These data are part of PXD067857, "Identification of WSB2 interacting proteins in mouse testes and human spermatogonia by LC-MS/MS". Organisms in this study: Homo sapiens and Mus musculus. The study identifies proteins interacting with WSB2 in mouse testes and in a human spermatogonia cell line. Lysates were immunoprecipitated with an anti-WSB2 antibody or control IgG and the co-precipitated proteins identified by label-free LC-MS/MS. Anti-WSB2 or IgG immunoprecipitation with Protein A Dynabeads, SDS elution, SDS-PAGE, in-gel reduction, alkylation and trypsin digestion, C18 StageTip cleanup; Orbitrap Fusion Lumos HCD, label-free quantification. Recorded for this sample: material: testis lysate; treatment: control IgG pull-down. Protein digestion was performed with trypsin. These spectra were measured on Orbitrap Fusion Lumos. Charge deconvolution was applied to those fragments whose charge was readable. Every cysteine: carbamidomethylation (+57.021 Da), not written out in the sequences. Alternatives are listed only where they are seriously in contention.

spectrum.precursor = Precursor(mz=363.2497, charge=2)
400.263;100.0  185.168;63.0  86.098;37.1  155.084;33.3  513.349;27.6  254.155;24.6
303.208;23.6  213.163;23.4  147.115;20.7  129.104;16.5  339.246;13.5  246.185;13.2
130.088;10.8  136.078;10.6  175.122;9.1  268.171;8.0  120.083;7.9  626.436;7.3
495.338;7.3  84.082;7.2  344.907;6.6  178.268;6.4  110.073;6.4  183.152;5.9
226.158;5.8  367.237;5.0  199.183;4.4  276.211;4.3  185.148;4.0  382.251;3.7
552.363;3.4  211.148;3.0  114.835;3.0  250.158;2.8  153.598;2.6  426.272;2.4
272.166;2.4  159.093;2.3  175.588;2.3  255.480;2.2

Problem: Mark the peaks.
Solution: y(1) +K (147.115), y(2) +V (246.185), y(3) +G (303.208), y(4) +P (400.263), y(5) +L (513.349), y(6) +L (626.436), b(2) +VL (213.163), y(1)-H2O (129.104), y(1)-NH3 (130.088), y(4)-H2O (382.251), a(2) (185.168), int. PG (155.084), int. LP-CO (183.152), int. LP (211.148), int. PGV (254.155), int. LPG (268.171), int. LPGV (367.237), K-NH3 immonium (84.082), L/I immonium (86.098)

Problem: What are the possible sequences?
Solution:
  VLLPGVK: 0.99

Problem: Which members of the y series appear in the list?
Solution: y1, y2, y3, y4, y5 and y6.

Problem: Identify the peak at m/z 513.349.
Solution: The peak at m/z 513.349 is y(5): the last 5 residues (LPGVK), charge 1+.

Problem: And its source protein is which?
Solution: Unconventional myosin-VIIa (MYO7A, Q13402, Homo sapiens), residues 687 to 693; number of other genes with the same peptide: 1.

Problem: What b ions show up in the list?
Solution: b2.